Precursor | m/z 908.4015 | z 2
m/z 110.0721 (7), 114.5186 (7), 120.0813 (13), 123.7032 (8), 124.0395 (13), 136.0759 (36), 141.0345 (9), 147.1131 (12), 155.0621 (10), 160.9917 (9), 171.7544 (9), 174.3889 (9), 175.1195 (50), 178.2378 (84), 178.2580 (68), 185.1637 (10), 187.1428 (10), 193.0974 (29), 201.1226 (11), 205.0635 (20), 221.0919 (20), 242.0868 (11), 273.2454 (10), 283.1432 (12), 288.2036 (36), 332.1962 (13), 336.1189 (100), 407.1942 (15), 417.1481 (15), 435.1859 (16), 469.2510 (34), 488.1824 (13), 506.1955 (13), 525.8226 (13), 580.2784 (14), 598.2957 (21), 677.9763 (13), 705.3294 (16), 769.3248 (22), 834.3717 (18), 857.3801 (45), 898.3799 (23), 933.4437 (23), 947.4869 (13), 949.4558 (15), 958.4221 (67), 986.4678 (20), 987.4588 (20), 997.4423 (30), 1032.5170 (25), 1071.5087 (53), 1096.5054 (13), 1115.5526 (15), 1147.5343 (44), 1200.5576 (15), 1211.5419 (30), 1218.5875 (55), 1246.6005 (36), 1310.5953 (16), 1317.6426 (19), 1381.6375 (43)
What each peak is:
  120.0813 immonium F
  175.1195 y1
  205.0635 b2
  417.1481 b4-18
  488.1824 b5-18
  506.1955 b5
  705.3294 y6-64
  769.3248 y6
  834.3717 y7-64
  898.3799 y7
  933.4437 y8-64
  997.4423 y8
  1032.5170 y9-64
  1096.5054 y9
  1147.5343 y10-64
  1211.5419 y10
  1246.6005 y11-64
  1310.5953 y11
  1317.6426 y12-64
  1381.6375 y12
Proposed peptide: GM[Oxidation]ETAVDVVEGM[Oxidation]QFDR - near certain
Modifications: oxidation on M2 and oxidation on M12 | Elemental formula: C74H118N20O29S2 | Precursor error: +3.8 ppm | Matched intensity: 33% | Bond coverage: 9 of 15 | Precursor neutral mass: 1814.788 Da | Residues the ladder does not order: G1-M2, E3-T4, G11-D15
Likely co-fragmented peptide: GYDVYFLTGSDEHGQK [z=2] - y1 147.1131, b2 221.0919, b3 336.1189, b4 435.1859, y4 469.2510, y5 598.2957, y8 857.3801, y9 958.4221, y10 1071.5087

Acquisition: The sample material stems from Moorella thermoacetica ATCC 39073. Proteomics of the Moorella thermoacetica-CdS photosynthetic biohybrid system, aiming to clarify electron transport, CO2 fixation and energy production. Recorded for this sample: strain: ATCC 39073. The enzyme used for digestion was trypsin. For these measurements the instrument was Orbitrap Fusion Lumos and fragmentation was done by HCD.